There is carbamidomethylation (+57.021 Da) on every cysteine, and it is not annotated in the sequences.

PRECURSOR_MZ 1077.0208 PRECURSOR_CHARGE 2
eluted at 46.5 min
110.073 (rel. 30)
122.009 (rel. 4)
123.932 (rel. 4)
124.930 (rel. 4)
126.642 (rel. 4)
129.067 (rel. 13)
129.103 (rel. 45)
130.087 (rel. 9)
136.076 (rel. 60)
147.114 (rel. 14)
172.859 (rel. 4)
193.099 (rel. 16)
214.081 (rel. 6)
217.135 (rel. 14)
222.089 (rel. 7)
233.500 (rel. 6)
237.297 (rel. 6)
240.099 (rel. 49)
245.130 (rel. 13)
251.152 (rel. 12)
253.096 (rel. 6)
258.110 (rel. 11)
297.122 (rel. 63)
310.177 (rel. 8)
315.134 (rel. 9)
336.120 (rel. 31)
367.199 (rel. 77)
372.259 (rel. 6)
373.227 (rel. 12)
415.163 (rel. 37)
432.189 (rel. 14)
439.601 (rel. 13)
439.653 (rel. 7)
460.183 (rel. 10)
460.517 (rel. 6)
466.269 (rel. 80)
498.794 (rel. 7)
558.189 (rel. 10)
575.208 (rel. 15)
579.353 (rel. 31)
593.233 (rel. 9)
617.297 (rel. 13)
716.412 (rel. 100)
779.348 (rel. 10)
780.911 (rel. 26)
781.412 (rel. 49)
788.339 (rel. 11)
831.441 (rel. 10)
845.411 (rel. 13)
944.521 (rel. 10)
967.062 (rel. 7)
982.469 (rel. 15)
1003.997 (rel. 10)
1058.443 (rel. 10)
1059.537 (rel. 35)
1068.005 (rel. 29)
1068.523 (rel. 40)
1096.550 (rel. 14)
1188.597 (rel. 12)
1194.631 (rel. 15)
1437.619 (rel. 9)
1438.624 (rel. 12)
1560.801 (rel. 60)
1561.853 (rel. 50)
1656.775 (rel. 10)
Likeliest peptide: EQGYDPFKEDLN(+0.98)HLVGYK
Confidence: 99%
Modified residues: deamidation on N12 | Molecular formula: C98H141N23O32 | Share of listed intensity explained: 65% | Measured neutral mass: 2152.027 Da | Residues the ladder does not order: E1-Q2, Y4-D5, P6-K8, E9-D10
What each peak is: y1 (147.114); y2 (310.177); y3 (367.199); y4 (466.269); y5 (579.353); y6 (716.412); y7 (831.441); y8 (944.521); y10 (1188.597); y13 (1560.801); y13^2 (780.911); b2 (258.110); b3 (315.134); b12 (1437.619); y1-H2O (129.103); y1-NH3 (130.087); b2-H2O (240.099); b3-H2O (297.122); b4-H2O (460.183); b5-H2O (575.208); precursor-H2O^2 (1068.005); internal-PF-CO (217.135); internal-PF (245.130); internal-HL (251.152); internal-N(+0.98)H (253.096); internal-GYD (336.120); internal-PFK (373.227); internal-PFKED (617.297); immonium H (110.073); immonium Y (136.076); b12 13C (1438.624)

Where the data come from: The biological material was derived from Homo sapiens. Peptides were produced with trypsin as the protease. The fragments were produced by HCD.